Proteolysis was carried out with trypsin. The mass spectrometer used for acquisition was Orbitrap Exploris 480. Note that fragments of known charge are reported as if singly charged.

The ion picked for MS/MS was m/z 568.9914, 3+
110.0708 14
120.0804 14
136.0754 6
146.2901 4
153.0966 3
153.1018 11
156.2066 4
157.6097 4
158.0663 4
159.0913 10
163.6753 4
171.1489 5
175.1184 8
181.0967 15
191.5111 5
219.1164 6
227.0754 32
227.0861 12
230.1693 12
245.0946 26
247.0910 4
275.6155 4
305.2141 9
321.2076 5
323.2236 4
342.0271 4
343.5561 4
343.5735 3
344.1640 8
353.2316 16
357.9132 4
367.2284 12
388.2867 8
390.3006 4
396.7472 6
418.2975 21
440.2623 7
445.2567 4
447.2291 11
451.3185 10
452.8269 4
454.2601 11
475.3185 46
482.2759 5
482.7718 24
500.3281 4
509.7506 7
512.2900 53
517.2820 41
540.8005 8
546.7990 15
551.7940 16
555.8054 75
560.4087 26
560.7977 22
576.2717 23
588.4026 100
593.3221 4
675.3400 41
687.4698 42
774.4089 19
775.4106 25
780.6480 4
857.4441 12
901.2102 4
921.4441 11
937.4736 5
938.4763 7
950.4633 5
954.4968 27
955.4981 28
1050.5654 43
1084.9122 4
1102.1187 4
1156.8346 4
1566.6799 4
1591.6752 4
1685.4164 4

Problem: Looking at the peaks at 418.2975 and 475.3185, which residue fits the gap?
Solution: The interval measures 57.0210 and matches glycine (G), residue mass 57.0215.

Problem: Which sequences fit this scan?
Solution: [TMTpro]-LGLVPM[Oxidation]VVEQSGR
Estimated probability: 99%
Could also be: none found

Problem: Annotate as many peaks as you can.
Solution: 175.12 [y1] | 447.23 [y4] | 576.27 [y5] | 675.34 [y6] | 774.41 [y7] | 921.44 [y8] | 509.75 [y9^2] | 418.30 [b1] | 475.32 [b2] | 588.40 [b3] | 687.47 [b4] | 857.44 [y8-CH4SO] | 954.50 [y9-CH4SO] | 390.30 [a1] | 560.41 [a3] | 344.16 [VPM[Oxidation] internal] | 305.21 [tag ion] | 955.50 [y9-CH4SO iso1]